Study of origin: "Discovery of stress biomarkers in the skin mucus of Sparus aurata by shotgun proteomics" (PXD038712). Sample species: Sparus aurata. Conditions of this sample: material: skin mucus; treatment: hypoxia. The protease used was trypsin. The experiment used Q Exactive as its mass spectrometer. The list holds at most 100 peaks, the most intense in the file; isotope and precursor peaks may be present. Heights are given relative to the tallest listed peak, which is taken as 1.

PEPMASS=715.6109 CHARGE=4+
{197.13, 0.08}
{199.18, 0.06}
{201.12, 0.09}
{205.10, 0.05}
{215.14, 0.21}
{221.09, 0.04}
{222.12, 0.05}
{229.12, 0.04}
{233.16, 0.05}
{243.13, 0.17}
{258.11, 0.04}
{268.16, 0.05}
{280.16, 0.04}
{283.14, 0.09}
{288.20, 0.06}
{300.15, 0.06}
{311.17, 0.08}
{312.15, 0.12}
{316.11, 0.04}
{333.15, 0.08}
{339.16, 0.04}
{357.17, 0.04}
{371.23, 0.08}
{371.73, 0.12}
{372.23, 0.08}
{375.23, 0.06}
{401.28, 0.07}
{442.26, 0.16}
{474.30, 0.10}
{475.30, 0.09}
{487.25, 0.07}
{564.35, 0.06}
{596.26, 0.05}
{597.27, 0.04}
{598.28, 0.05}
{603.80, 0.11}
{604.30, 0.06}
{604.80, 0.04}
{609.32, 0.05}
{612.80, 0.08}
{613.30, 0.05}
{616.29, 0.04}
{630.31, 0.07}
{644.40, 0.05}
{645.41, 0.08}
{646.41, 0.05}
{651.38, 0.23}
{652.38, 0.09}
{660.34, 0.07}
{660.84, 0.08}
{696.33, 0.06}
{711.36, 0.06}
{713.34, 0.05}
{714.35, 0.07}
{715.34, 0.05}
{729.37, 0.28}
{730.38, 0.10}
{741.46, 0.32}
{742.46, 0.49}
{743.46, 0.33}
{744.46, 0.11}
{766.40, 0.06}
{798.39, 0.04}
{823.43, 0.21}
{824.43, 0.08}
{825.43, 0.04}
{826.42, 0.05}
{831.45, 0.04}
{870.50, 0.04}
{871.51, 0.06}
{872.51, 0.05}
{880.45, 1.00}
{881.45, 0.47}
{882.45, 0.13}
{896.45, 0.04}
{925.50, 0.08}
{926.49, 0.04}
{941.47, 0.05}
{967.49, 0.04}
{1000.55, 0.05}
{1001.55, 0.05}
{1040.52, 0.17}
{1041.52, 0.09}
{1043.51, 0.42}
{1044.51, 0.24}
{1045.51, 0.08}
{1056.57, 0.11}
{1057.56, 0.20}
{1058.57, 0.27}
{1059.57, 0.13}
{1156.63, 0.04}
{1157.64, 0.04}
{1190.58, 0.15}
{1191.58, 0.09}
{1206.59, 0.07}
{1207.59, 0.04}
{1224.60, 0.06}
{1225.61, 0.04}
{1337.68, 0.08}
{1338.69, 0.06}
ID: IEGSDKVPVDPSLFGQFYGGDSYIIR (prob. 99%)
Chemical formula: C131H195N31O41
Intensity explained: 57%
Protein's organism: Sparus aurata
Neutral mass: 2858.414 Da
Peak identities:
* 288.20 = y(2)+
* 401.28 = y(3)+
* 564.35 = y(4)+
* 651.38 = y(5)+
* 766.40 = y(6)+
* 823.43 = y(7)+
* 880.45 = y(8)+
* 1043.51 = y(9)+
* 1190.58 = y(10)+
* 243.13 = b(2)+
* 300.15 = b(3)+
* 729.37 = b(7)+
* 826.42 = b(8)+
* 925.50 = b(9)+
* 1040.52 = b(10)+
* 1224.60 = b(12)+
* 612.80 = b(12)++
* 1337.68 = b(13)+
* 1206.59 = b(12)-H2O+
* 603.80 = b(12)-H2O++
* 660.34 = b(13)-H2O++
* 215.14 = a(2)+
* 197.13 = int VP
* 201.12 = int SL
* 205.10 = int FG
* 221.09 = int YG
* 312.15 = int PVD
* 333.15 = int FGQ
* 609.32 = int PVDPSL
* 604.30 = b(12)-H2O++ 13C
* 604.80 = b(12)-H2O++ 13C2
* 613.30 = b(12)++ 13C
* 652.38 = y(5)+ 13C
* 660.84 = b(13)-H2O++ 13C
* 730.38 = b(7)+ 13C
* 824.43 = y(7)+ 13C
* 825.43 = y(7)+ 13C2
* 881.45 = y(8)+ 13C
* 882.45 = y(8)+ 13C2
* 926.49 = b(9)+ 13C
* 1041.52 = b(10)+ 13C
* 1044.51 = y(9)+ 13C
* 1045.51 = y(9)+ 13C2
* 1191.58 = y(10)+ 13C
* 1207.59 = b(12)-H2O+ 13C
* 1225.61 = b(12)+ 13C
* 1338.69 = b(13)+ 13C